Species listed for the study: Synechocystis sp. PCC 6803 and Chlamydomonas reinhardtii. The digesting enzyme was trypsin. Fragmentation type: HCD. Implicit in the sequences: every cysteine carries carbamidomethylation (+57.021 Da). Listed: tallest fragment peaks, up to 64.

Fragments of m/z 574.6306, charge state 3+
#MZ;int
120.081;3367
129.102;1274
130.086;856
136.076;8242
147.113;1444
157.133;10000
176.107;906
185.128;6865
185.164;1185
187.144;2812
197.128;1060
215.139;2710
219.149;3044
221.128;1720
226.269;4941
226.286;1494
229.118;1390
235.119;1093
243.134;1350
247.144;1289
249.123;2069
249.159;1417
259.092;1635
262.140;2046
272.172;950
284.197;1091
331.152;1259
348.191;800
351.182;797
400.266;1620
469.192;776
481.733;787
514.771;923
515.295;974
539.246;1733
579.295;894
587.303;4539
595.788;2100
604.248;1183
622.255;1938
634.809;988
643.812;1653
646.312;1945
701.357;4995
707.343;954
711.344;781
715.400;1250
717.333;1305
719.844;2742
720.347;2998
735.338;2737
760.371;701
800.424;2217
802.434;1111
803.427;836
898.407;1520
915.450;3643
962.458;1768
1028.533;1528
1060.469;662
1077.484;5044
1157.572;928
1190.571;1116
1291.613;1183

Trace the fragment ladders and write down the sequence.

The precursor at m/z 574.6306, charge 3+, has a neutral mass of 1720.870 Da.

y ladder as read from the C-terminus, with water plus a proton (19.018) as the base:
y1 147.113: +128.095 = K
y2 262.140: +115.027 = D
y(n) 587.303: +325.163 = residues left unassigned
y(n) 715.400: +128.097 = K
y(n) 802.434: +87.034 = S
y(n) 962.458: +160.024 = C(+57.02)
y(n) 1077.484: +115.026 = D
y(n) 1190.571: +113.087 = L/I
y(n) 1291.613: +101.042 = T
Spacing between the final y ion and MH+: 430.26 = residues left unassigned

From the N-terminus, the b series, with one proton (1.007) as its origin:
b2 185.128: +184.121 = tentatively A + L/I, order unknown
b3 284.197: +99.069 = V

Given the precursor mass, the b ion at 284.197 and the y ion at 1291.613 break bonds that are 147.07 apart: F

From these steps alone: <184.121>VFTLDCSK<325.163>DK. I and L are not distinguished.

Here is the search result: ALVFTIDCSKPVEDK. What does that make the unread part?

184.121 = AL (calculated 184.121)
325.163 = PVE (calculated 325.164)
Its calculated mass is 1720.871 Da, and the precursor gives 1720.870.

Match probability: 99%
Fragment assignments:
ion	m/z
a2	157.133
b2	185.128
y9	1077.484
y5	587.303
imm. F	120.081
int(VF-CO)	219.149
y12 2+ isotope	720.347
int(TI-CO)	187.144
y12 2+	719.844
int(TI)	215.139
y10 2+	595.788
int(FT)	249.123
y2	262.140
y11 2+	646.312
y8	962.458
y9 2+	539.246
int(FT-CO)	221.128
y1	147.113
int(ID)	229.118
int(VF)	247.144
y1-H2O	129.102
y6	715.400
y11	1291.613
y10	1190.571
y7	802.434
b3	284.197
int(PV)	197.128
y1-NH3	130.086
int(VFT)	348.191
y8 2+	481.733
y13-H2O 2+	760.371
y9-NH3	1060.469